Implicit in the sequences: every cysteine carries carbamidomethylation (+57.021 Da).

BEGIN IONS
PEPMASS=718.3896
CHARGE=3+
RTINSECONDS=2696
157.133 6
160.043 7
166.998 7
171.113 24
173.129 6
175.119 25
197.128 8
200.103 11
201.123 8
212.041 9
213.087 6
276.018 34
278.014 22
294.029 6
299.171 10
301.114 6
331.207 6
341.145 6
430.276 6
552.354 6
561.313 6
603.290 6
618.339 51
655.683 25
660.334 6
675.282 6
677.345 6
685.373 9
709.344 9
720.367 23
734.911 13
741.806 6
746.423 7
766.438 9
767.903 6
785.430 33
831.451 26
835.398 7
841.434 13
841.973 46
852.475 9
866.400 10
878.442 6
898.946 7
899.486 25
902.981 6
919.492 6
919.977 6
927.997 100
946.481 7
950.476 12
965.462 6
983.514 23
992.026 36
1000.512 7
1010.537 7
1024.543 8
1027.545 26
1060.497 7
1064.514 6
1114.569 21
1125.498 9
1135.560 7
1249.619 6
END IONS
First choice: VAQGDLTVRVPADNVGMVGVR
Match probability: 0.99
PTMs: none
Molecular formula: C91H157N29O29S
Monoisotopic mass: 2152.1423 Da
Precursor mass error: +2.2 ppm
Intensity explained: 61%
Bond coverage: 16 of 20
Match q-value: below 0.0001
Protein: CarD-like transcriptional regulator (FRAAL6525, Q0RBN6)
Protein positions: 39-59
Identified fragments: y1 at 175.12 | y3 at 331.21 | y4 at 430.28 | y5 at 561.31 | y6 at 618.34 | y8 at 831.45 | y9 at 946.48 | y11 at 1114.57 | y13++ at 685.37 | y14++ at 734.91 | y15++ at 785.43 | y16++ at 841.97 | y17++ at 899.49 | y18++ at 928.00 | y19++ at 992.03 | y20++ at 1027.55 | b2 at 171.11 | b3 at 299.17 | y18-NH3++ at 919.49 | y19-NH3++ at 983.51 | b18-H2O++ at 902.98 | internal-TV-CO at 173.13 | internal-VP at 197.13 | internal-AQ at 200.10 | internal-TV at 201.12 | internal-QGD at 301.11

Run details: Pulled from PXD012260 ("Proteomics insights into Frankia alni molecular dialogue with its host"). Sample organism: Frankia alni ACN14a. Conditions of this sample: strain: ACN14a. Enzymatic digestion was performed using trypsin. Spectrometer: Q Exactive.